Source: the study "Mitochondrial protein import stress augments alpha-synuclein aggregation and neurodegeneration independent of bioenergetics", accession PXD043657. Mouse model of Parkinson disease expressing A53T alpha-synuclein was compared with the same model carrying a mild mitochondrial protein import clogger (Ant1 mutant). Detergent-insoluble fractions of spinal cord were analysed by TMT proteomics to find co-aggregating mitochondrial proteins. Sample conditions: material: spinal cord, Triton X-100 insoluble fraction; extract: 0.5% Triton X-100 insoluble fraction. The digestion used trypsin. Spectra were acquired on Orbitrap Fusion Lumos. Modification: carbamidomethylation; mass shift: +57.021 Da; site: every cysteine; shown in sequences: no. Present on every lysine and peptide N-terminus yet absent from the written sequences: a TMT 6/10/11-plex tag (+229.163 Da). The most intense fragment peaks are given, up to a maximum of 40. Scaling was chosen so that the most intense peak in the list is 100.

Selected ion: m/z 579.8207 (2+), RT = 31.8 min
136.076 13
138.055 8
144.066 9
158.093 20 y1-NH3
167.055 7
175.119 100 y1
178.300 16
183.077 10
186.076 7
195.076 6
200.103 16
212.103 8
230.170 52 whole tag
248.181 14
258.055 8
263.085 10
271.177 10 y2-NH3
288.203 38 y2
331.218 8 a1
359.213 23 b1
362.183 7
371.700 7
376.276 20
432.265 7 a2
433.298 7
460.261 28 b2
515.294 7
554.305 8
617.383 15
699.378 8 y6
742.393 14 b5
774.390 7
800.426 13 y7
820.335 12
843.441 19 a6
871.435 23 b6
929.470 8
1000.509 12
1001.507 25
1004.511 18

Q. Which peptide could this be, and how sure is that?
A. ETPQGELR (very strong, 99%)